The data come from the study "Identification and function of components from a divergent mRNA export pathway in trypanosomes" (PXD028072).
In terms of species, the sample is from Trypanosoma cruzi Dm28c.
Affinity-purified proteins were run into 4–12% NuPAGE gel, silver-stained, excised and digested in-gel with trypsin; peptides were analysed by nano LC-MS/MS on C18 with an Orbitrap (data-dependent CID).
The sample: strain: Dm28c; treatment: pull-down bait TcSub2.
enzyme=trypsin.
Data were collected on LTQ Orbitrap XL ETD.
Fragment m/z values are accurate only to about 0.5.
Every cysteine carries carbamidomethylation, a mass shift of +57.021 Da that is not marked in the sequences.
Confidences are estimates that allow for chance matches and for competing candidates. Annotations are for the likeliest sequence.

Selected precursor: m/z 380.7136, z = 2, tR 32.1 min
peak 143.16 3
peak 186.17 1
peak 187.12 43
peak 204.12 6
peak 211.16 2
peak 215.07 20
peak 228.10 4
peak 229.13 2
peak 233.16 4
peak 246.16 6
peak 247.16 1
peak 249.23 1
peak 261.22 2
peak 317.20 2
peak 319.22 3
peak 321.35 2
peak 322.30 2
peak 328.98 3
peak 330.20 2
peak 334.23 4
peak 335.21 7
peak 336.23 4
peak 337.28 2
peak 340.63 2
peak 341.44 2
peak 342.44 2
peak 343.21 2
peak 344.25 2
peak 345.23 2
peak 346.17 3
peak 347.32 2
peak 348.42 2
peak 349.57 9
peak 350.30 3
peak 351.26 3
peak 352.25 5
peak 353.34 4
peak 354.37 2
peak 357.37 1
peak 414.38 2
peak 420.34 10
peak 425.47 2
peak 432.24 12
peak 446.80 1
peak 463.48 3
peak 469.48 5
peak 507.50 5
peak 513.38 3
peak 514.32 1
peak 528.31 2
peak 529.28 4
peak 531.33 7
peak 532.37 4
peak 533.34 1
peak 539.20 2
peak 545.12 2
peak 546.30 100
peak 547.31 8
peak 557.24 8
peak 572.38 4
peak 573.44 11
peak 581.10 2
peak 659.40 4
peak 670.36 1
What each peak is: 187.12 -> a2, 204.12 -> y2, 215.07 -> b2, 319.22 -> y3, 432.24 -> y4, 539.20 -> b5-H2O, 546.30 -> y5, 547.31 -> y5 isotope, 557.24 -> b5, 659.40 -> y6
Suggested sequence: TLNLDGK
Certainty: 99%
Also possible: -
Modifications: none
Elemental formula: C32H57N9O12
Share of listed intensity explained: 55%